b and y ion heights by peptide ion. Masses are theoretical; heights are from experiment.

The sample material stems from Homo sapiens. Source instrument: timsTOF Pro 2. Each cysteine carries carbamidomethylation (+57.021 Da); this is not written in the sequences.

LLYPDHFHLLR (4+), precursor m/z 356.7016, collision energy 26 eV
288.203 57 y2
401.287 61 y3
411.740 100 y6(2+)
469.254 75 y7(2+)
538.346 71 y4
685.414 81 y5
822.473 47 y6
937.500 65 y7
1034.553 30 y8

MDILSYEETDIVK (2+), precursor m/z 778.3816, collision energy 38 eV
360.159 27 b3
560.275 100 b5
704.383 60 y6
833.425 70 y7
996.488 90 y8
1083.521 49 y9
1197.498 83 b10

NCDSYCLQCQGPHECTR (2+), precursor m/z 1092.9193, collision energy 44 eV
390.108 26 b3
436.197 100 y3
477.140 52 b4
800.234 79 b6
913.318 81 b7
1144.462 30 y9

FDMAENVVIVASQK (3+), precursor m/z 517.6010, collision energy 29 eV
394.143 93 b3
433.241 50 y4
532.309 96 y5
645.393 82 y6
744.461 82 y7
807.334 83 b7
906.403 88 b8
957.573 100 y9

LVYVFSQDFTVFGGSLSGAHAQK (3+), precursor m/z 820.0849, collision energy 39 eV
376.223 62 b3
475.292 85 b4
483.267 52 y4
554.305 63 y5
611.326 46 y6
698.358 58 y7
811.402 37 y16(2+)
811.442 49 y8
837.451 36 b7
875.431 100 y17(2+)
898.474 34 y9
918.947 59 y18(2+)
955.496 35 y10
992.482 77 y19(2+)
1012.517 26 y11
1123.547 49 y21(2+)
1156.571 35 b22(2+)
1159.585 26 y12
1200.594 47 b10

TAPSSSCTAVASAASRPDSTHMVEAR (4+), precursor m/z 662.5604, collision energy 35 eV
246.156 13 y2
357.177 22 b4
371.687 34 y6(2+)
375.199 25 y3
465.727 56 y8(2+)
474.267 53 y4
605.308 43 y5
649.817 20 y11(2+)
691.272 31 b7
693.333 23 y12(2+)
728.852 24 y13(2+)
742.366 15 y6
764.370 51 y14(2+)
792.319 22 b8
807.886 100 y15(2+)
843.405 77 y16(2+)
843.414 36 y7
859.394 27 b18(2+)
863.356 20 b9
892.939 34 y17(2+)
928.458 36 y18(2+)
930.446 16 y8
978.981 32 y19(2+)
1058.997 17 y20(2+)
1102.513 17 y21(2+)
1142.526 20 y10
1146.029 29 y22(2+)
1191.531 19 b13

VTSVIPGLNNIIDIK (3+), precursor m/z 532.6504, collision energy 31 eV
260.197 55 y2
375.224 52 y3
488.308 86 y4
548.822 84 y10(2+)
601.392 46 y5
654.382 68 b7
715.435 79 y6
767.466 24 b8
829.478 100 y7
942.562 13 y8
999.583 54 y9
1096.636 68 y10